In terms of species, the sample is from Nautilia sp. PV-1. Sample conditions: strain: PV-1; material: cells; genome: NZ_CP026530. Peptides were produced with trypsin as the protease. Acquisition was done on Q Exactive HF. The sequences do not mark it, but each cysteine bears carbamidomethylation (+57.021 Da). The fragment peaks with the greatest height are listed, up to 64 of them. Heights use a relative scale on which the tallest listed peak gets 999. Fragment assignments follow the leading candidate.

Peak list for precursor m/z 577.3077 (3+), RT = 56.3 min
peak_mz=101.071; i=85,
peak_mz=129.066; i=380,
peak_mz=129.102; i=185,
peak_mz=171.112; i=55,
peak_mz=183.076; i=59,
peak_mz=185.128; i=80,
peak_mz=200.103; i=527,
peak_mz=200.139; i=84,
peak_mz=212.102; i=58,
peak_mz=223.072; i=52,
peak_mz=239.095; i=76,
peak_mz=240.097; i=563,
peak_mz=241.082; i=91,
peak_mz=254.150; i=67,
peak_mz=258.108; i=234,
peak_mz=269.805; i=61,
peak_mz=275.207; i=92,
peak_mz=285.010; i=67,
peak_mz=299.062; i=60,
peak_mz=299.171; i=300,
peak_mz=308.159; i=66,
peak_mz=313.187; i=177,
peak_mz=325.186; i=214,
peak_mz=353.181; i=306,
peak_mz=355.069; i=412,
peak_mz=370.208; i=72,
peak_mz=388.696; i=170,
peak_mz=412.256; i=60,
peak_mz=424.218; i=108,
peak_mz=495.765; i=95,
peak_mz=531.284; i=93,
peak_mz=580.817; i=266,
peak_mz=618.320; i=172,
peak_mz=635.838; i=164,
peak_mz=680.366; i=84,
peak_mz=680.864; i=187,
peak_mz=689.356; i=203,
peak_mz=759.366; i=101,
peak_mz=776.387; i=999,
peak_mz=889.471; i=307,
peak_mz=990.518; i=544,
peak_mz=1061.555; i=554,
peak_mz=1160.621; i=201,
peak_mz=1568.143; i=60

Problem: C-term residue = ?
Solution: It is lysine (K).

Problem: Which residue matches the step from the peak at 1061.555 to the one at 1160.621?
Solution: They sit 99.066 apart, and that matches valine (V) (residue mass 99.068).

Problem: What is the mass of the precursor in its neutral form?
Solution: 1728.901 Da; that is (m/z − 1.00728) times 3.

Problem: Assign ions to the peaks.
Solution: {"y2 +KK": 275.207, "y5 +NND": 618.320, "y6 +A": 689.356, "y7 +S": 776.387, "y7^2": 388.696, "y8 +I": 889.471, "y9 +T": 990.518, "y9^2": 495.765, "y10 +A": 1061.555, "y10^2": 531.284, "y11 +V": 1160.621, "y11^2": 580.817, "y13^2 +AQ": 680.366, "b2 +EQ": 258.108, "y1-H2O": 129.102, "y7-NH3": 759.366, "y12-H2O^2": 635.838, "b2-H2O": 240.097, "b2-NH3": 241.082, "b3-H2O": 353.181, "b4-H2O": 424.218, "int VA": 171.112, "int IA": 185.128, "int AQ": 200.103, "int AQV": 299.171, "int QIA": 313.187, "int AQVA": 370.208, "int IAQV": 412.256, "imm Q": 101.071}

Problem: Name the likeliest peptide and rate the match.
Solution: EQIAQVATISANNDKK
Confidence in the match: 0.99

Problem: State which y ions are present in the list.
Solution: y2, y5, y6, y7, y8, y9, y10, y11 and y13.

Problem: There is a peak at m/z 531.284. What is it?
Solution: Identity of m/z 531.284: y10^2 - the last 10 residues (ATISANNDKK), charge 2+.